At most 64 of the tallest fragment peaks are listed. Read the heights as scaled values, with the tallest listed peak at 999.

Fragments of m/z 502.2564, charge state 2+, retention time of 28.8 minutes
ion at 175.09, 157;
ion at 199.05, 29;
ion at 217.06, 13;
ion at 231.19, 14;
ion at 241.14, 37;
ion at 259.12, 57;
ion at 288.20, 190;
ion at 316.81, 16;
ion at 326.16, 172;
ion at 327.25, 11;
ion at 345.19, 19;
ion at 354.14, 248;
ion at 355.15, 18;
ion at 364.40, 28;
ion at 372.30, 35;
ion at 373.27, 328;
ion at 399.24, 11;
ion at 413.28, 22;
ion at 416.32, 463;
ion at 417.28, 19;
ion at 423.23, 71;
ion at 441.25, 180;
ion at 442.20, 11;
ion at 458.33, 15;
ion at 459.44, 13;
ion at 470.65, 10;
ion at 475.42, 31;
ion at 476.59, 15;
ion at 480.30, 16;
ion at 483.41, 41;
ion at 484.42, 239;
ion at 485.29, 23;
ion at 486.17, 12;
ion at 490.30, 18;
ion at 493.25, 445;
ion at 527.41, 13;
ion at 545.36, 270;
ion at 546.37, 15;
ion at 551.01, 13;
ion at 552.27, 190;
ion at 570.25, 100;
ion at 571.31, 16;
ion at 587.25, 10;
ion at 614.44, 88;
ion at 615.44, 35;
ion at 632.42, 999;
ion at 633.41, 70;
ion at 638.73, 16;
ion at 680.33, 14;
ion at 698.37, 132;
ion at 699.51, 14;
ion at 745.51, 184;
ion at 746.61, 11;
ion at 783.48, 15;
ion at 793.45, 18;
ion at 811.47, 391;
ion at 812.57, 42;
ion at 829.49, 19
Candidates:
1) EEISEQIR (90%)
PTMs: none; Formula: C41H70N12O17; Theoretical neutral mass: 1002.4982 Da; Mass error: +0.1 ppm; Matched intensity: 80%; Bond coverage: 6 of 7; Neutral mass: 1002.498 Da; Order not fixed by the main ion series: none
Peak annotations:
ion at 175.09, 157 [y1];
ion at 199.05, 29 [?];
ion at 217.06, 13 [?];
ion at 231.19, 14 [?];
ion at 241.14, 37 [b2-H2O];
ion at 259.12, 57 [b2];
ion at 288.20, 190 [y2];
ion at 316.81, 16 [?];
ion at 326.16, 172 [?];
ion at 327.25, 11 [?];
ion at 345.19, 19 [?];
ion at 354.14, 248 [b3-H2O];
ion at 355.15, 18 [b3-H2O 13C];
ion at 364.40, 28 [y6-H2O²⁺];
ion at 372.30, 35 [b3];
ion at 373.27, 328 [y6²⁺];
ion at 399.24, 11 [?];
ion at 413.28, 22 [?];
ion at 416.32, 463 [y3];
ion at 417.28, 19 [y3 13C];
ion at 423.23, 71 [?];
ion at 441.25, 180 [b4-H2O];
ion at 442.20, 11 [b4-H2O 13C];
ion at 458.33, 15 [?];
ion at 459.44, 13 [?];
ion at 470.65, 10 [?];
ion at 475.42, 31 [?];
ion at 476.59, 15 [?];
ion at 480.30, 16 [?];
ion at 483.41, 41 [?];
ion at 484.42, 239 [?];
ion at 485.29, 23 [?];
ion at 486.17, 12 [?];
ion at 490.30, 18 [?];
ion at 493.25, 445 [prec-H2O²⁺];
ion at 527.41, 13 [?];
ion at 545.36, 270 [y4];
ion at 546.37, 15 [y4 13C];
ion at 551.01, 13 [?];
ion at 552.27, 190 [?];
ion at 570.25, 100 [b5-H2O];
ion at 571.31, 16 [b5-H2O 13C];
ion at 587.25, 10 [?];
ion at 614.44, 88 [y5-H2O];
ion at 615.44, 35 [?];
ion at 632.42, 999 [y5];
ion at 633.41, 70 [y5 13C];
ion at 638.73, 16 [?];
ion at 680.33, 14 [?];
ion at 698.37, 132 [b6-H2O];
ion at 699.51, 14 [b6-H2O 13C];
ion at 745.51, 184 [y6];
ion at 746.61, 11 [y6 13C];
ion at 783.48, 15 [?];
ion at 793.45, 18 [?];
ion at 811.47, 391 [b7-H2O];
ion at 812.57, 42 [b7-H2O 13C];
ion at 829.49, 19 [?]

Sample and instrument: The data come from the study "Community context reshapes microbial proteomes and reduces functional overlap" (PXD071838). Protein digestion was performed with trypsin. Fragmentation was carried out by CID. Fragments were measured at unit resolution, so match them within 0.5 m/z.